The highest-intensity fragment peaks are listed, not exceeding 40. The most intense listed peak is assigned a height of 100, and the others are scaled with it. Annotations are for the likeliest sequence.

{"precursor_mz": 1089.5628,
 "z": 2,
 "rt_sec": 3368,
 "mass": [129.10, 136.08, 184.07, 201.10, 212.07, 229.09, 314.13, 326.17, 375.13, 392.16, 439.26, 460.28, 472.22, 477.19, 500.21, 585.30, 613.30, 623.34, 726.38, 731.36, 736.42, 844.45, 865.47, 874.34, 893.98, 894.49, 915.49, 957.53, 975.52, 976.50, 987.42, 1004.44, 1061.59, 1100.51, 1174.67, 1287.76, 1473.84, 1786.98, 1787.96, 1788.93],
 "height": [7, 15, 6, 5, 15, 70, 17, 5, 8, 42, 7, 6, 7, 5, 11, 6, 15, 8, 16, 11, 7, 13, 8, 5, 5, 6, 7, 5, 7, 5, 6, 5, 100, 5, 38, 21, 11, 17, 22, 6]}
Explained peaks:
y4: 460.28
y5: 623.34
y6: 736.42
y7: 865.47
y9: 1061.59
y10: 1174.67
y11: 1287.76
y12: 1473.84
y15: 1786.98
y15++: 893.98
y16++: 975.52
b2: 229.09
b3: 392.16
b8: 1004.44
y1-H2O: 129.10
b2-NH3: 212.07
b3-NH3: 375.13
b7-NH3: 874.34
b8-NH3: 987.42
b9-NH3: 1100.51
a2: 201.10
int PTD: 314.13
int PVE: 326.17
int LPVE: 439.26
int PTDW: 500.21
int PTDWL: 613.30
int PTDWLL: 726.38
int PVELYE: 731.36
Y immonium: 136.08
y15++ isotope: 894.49
Proposed peptide: NNYPTDWLLPVELYELAK
ID confidence: high, 99%
Competing matches: nothing close
Modifications: none
Monoisotopic mass: 2177.1045 Da
Error: +3.0 ppm
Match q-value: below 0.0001
From protein: Phenylalanine 4-monooxygenase (Celly_0690, F0RBQ8)
Species: Cellulophaga lytica
Neutral mass: 2177.111 Da

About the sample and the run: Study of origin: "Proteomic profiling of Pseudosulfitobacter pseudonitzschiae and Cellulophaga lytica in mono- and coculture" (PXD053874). Species in the dataset: Cellulophaga lytica and Pseudosulfitobacter pseudonitzschiae. Recorded for this sample: material: cells from agar colonies; medium: RMAR agar (1.2% agar). Proteins were digested with trypsin. Acquired on Orbitrap Exploris 480 with HCD.